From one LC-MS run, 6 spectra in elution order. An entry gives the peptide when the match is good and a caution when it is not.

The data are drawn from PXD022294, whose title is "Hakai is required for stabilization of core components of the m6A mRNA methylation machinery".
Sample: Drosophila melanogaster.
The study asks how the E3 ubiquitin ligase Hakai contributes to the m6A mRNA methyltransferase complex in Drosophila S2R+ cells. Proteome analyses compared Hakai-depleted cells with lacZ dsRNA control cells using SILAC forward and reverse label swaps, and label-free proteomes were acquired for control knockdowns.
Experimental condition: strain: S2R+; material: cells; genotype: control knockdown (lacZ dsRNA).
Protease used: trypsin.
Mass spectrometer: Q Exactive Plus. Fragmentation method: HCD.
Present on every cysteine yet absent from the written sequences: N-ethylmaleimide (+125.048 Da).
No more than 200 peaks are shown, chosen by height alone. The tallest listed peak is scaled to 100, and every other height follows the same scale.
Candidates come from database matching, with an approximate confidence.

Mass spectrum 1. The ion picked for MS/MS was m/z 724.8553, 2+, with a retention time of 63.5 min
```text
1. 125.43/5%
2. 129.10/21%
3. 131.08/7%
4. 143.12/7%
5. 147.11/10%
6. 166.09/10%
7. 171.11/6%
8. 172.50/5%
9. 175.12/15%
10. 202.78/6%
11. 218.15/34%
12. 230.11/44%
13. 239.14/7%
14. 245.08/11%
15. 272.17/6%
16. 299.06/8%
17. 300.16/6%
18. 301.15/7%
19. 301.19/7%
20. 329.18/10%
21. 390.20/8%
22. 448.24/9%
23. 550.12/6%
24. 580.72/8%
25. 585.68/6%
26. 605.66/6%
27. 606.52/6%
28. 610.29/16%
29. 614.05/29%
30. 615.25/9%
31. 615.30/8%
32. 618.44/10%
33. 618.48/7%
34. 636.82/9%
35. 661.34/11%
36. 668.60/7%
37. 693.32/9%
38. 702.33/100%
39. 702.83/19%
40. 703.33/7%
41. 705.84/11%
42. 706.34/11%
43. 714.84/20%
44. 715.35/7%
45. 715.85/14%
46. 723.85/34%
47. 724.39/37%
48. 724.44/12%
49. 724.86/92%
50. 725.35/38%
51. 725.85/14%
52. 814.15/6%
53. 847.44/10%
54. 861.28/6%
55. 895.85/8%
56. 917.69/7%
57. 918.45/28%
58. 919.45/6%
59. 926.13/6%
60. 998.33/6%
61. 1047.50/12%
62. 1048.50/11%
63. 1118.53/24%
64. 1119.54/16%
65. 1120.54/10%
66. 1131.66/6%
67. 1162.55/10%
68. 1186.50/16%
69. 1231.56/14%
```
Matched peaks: no assignments
Assignment: unknown
A peptide near this m/z would explain some peaks: SAAVAEGGDAVAETAK, 2+, precursor 723.86. Ions: y1 (147.11), y2 (218.15), b3 (230.11), b4 (329.18), y4 (448.24), y10 (918.45), y12 (1118.53)

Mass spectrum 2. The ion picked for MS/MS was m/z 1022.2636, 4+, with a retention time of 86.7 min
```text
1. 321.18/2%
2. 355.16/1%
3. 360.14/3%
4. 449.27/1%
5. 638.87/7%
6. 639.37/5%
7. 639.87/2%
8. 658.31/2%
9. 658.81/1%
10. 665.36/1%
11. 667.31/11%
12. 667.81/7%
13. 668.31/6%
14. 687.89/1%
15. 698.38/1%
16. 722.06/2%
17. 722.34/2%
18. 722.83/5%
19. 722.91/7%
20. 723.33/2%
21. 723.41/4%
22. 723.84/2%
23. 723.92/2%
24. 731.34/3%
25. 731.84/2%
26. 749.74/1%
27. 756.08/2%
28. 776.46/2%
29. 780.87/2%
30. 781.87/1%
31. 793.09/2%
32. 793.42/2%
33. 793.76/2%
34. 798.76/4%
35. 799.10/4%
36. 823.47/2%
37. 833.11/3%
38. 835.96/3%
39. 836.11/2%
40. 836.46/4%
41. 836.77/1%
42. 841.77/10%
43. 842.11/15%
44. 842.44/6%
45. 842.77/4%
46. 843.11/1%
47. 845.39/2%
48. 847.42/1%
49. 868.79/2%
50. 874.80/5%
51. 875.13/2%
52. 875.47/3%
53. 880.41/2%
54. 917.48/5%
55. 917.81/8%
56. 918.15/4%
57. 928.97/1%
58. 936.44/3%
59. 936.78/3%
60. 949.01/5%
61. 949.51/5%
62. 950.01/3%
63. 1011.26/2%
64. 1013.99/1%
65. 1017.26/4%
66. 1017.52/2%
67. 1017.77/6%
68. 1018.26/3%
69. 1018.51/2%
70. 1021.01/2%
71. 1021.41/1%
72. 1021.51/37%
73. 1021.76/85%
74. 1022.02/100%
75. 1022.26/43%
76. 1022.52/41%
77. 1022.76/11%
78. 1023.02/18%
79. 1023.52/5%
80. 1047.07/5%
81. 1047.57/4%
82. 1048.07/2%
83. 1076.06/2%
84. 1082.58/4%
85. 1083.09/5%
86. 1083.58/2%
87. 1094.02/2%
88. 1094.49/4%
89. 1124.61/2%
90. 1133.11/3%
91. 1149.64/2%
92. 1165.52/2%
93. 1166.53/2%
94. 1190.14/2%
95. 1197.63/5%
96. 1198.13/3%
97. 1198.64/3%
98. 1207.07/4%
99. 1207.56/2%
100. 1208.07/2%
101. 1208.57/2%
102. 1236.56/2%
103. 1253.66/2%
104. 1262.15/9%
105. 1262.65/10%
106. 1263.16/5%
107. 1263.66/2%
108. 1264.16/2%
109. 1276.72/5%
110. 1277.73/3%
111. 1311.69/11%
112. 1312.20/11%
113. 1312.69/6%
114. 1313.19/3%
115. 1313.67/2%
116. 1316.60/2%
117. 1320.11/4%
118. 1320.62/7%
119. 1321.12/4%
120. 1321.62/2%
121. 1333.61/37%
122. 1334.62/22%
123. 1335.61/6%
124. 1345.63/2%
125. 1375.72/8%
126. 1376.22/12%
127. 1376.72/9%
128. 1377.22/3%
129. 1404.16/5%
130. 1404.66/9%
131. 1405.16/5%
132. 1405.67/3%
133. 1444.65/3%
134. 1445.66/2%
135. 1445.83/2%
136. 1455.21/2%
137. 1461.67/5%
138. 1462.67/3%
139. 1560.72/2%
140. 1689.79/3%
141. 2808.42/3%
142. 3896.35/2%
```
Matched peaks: no assignments
Assignment: unassigned

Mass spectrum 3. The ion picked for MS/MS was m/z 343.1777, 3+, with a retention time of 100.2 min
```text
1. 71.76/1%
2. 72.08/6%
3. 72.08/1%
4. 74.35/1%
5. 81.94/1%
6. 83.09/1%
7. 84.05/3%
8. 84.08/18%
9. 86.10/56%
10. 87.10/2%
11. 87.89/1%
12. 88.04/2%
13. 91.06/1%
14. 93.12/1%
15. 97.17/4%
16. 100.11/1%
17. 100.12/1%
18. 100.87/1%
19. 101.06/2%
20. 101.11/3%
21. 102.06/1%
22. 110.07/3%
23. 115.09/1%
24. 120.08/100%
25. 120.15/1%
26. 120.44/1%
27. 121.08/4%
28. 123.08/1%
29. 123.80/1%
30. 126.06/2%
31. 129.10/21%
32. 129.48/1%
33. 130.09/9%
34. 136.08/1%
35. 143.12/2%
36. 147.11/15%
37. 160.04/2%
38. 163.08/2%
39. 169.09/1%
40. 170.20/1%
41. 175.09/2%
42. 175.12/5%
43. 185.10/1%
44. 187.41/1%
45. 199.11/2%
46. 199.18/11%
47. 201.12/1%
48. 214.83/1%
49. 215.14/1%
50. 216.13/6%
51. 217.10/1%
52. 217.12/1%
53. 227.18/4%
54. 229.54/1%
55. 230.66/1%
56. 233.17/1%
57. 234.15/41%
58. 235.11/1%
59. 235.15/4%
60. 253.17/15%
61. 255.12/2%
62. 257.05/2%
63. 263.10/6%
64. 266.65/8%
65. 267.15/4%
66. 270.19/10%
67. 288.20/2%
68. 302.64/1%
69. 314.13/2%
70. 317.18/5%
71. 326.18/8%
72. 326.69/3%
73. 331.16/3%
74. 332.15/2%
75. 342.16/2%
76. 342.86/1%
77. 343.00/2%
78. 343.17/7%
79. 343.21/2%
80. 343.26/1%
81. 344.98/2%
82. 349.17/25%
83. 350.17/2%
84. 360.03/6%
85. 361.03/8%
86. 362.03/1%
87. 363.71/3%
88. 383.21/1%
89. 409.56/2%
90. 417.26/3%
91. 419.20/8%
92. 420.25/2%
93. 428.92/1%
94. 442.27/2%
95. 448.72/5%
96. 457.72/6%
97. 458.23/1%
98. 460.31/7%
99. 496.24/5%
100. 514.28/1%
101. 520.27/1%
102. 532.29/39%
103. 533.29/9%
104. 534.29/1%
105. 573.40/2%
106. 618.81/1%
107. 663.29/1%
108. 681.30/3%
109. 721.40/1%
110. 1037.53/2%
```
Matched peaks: y1 (147.11), y2 (234.15), y3 (349.17), y3^2+ (175.09), y6^2+ (383.21), b2 (263.10), b3 (419.20), y1-H2O (129.10), y1-NH3 (130.09), y2-H2O (216.13), y2-NH3 (217.12), y3-H2O (331.16), y3-NH3 (332.15), a1 (88.04), a2 (235.11), int. RFL (417.26), int. RFLD (532.29), imm. K-NH3 (84.08), imm. L/I (86.10), imm. K (101.11), imm. F (120.08), imm. L/I M+1 (87.10), imm. F M+1 (121.08), y2 M+1 (235.15), y3 M+1 (350.17), int. RFLD M+1 (533.29), int. RFLD M+2 (534.29)
Assignment: DFRFLDSK, likely, 70% / DFRLFDSK, long shot, 5% / anything else, long shot, 25%

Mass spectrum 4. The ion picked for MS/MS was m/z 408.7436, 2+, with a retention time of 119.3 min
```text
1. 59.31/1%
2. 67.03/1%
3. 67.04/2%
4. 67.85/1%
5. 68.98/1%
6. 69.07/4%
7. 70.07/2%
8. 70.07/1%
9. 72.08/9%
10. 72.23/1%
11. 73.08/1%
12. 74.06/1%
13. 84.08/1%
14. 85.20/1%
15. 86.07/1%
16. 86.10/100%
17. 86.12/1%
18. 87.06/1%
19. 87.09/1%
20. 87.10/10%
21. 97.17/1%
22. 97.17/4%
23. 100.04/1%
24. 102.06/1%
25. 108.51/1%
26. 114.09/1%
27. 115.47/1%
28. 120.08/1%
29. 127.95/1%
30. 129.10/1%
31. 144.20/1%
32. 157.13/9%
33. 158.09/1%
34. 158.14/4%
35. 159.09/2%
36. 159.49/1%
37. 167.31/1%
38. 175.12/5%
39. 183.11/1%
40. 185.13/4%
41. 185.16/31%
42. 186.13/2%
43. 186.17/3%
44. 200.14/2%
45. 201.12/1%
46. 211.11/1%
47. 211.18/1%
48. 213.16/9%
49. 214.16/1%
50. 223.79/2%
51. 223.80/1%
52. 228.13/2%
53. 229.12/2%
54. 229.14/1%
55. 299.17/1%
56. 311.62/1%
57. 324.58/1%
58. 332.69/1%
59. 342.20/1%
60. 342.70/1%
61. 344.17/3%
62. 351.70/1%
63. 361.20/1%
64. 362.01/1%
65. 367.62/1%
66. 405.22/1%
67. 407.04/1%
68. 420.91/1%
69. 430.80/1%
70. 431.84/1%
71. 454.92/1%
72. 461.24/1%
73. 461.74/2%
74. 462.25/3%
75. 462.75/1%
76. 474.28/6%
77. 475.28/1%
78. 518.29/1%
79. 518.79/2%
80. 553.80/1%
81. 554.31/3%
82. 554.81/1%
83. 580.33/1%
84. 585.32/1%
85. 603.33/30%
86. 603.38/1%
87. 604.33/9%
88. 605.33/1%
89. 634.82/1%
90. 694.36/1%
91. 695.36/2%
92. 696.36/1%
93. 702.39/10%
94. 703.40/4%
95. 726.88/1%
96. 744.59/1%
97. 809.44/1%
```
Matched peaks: no assignments
Assignment: no reliable match

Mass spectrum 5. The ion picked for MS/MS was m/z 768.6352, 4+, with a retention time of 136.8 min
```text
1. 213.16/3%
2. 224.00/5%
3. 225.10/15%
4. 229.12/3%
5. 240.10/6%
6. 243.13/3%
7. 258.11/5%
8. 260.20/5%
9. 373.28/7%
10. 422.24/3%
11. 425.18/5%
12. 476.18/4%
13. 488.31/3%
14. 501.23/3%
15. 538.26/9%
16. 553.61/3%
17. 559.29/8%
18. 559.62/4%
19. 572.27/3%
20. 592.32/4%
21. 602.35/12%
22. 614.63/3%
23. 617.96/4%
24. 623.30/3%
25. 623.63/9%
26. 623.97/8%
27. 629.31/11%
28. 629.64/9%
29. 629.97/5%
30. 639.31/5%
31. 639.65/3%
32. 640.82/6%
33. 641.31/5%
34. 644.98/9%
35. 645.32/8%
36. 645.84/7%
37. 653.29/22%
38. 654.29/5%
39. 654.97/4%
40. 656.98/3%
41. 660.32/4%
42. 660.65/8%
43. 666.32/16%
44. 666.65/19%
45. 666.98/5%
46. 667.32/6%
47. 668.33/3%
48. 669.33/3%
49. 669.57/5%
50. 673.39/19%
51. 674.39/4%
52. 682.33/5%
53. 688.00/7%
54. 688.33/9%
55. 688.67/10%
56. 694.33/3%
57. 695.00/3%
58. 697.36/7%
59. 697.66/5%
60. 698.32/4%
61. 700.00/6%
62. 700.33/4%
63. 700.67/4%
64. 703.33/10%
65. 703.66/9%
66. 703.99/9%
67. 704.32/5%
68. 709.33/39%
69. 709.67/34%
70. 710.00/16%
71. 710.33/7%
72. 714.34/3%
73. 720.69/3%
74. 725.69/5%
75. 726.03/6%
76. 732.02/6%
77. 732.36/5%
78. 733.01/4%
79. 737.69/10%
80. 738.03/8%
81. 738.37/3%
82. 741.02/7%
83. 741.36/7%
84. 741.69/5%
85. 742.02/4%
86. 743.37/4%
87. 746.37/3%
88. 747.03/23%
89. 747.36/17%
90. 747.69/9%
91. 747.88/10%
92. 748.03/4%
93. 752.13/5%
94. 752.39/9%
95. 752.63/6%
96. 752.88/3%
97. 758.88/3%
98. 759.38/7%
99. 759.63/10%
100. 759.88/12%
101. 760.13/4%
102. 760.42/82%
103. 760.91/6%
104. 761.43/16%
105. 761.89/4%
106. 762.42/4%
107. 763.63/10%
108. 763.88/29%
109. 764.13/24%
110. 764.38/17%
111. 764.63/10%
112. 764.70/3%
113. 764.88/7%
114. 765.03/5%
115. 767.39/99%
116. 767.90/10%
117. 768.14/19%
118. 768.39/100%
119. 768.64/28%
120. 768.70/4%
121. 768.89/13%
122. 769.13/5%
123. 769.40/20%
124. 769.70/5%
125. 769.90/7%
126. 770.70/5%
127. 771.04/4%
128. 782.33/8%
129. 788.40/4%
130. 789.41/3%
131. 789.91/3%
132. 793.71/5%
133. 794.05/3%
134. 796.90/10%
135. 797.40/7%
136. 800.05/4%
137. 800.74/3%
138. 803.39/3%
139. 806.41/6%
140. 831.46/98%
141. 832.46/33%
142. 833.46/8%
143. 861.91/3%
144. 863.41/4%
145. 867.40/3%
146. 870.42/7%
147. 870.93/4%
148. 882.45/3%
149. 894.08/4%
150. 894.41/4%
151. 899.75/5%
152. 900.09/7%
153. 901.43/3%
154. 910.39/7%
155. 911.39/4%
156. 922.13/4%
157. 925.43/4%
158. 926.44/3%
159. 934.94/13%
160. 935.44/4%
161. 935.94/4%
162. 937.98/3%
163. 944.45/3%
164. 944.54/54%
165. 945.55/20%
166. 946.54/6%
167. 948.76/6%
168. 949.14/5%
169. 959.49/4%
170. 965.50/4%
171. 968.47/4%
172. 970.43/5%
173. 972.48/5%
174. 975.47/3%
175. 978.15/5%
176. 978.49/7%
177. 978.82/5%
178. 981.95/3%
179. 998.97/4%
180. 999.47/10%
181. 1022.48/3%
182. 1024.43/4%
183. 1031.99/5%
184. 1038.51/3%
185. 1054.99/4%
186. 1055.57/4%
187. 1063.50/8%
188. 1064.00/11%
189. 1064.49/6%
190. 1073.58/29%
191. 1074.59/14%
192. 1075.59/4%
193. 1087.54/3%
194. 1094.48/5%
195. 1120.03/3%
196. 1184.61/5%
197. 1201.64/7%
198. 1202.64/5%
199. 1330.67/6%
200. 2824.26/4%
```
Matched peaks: no assignments
Assignment: none found
A peptide near this m/z would explain some peaks: HSAELDEQNKKIQAM(ox)EQELASANDLLK, 4+, precursor 768.13. Ions: b2 (225.10), y2 (260.20), y3 (373.28), b4 (425.18), y4 (488.31), b5 (538.26), y5 (602.35), b6 (653.29), y6 (673.39), y7 (760.42), b7 (782.33), y8 (831.46), b8 (910.39), y9 (944.54), b9 (1024.43), y10 (1073.58), y11 (1201.64)

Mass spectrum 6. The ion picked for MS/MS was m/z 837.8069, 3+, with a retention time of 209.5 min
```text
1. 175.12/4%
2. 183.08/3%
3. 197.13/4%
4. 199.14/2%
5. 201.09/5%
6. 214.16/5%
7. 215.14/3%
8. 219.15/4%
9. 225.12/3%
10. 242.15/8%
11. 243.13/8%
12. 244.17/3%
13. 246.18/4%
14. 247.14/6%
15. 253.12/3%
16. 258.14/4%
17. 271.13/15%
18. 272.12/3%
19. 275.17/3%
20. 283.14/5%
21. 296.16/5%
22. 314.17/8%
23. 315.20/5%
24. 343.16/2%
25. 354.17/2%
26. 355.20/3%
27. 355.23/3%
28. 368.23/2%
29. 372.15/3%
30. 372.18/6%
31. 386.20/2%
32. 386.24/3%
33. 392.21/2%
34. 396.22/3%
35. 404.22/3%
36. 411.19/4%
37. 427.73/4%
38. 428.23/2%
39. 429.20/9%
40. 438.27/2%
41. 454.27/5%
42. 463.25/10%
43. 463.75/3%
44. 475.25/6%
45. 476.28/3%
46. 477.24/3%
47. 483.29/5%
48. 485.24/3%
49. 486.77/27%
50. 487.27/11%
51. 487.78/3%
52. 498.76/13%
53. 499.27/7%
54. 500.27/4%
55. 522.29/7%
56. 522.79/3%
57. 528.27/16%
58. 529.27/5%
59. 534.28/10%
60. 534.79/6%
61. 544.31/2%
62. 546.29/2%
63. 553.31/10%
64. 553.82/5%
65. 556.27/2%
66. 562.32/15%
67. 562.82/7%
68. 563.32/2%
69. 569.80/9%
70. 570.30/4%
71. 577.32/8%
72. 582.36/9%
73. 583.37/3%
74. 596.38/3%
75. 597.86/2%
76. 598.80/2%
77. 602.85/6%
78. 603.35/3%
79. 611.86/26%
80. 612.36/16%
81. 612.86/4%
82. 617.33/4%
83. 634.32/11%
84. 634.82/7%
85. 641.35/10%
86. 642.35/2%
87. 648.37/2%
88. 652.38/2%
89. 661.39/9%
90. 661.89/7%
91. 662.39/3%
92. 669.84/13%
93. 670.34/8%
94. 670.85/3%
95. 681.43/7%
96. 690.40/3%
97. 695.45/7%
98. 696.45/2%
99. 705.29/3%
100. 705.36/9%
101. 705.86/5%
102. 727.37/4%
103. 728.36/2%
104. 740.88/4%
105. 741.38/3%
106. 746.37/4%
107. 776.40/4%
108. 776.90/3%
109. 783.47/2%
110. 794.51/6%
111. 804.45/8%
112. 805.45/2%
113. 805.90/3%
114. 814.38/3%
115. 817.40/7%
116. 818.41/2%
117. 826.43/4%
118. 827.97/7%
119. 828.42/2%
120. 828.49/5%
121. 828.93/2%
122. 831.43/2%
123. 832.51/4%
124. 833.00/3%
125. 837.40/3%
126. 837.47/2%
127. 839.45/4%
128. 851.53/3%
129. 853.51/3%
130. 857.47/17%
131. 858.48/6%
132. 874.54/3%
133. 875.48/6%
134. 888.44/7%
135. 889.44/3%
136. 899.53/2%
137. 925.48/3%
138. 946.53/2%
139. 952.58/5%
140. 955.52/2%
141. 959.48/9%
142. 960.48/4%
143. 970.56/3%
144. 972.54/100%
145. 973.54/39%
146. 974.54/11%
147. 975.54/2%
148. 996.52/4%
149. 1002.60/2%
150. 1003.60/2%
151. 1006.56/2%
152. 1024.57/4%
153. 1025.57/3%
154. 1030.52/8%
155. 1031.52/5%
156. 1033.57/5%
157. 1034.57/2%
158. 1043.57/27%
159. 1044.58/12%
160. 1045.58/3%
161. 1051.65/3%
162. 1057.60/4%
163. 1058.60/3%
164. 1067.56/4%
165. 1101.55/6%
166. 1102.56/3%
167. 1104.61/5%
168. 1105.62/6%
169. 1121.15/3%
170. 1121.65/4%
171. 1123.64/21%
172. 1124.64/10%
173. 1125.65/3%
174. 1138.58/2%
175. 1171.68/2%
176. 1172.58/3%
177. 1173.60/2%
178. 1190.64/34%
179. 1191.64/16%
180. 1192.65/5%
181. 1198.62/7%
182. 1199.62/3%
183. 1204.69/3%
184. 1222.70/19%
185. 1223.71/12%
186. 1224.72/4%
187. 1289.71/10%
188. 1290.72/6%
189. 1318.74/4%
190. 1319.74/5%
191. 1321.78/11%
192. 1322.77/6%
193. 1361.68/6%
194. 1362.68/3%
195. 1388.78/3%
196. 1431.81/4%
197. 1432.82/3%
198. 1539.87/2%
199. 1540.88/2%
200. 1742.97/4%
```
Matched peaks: no assignments
Assignment: unassigned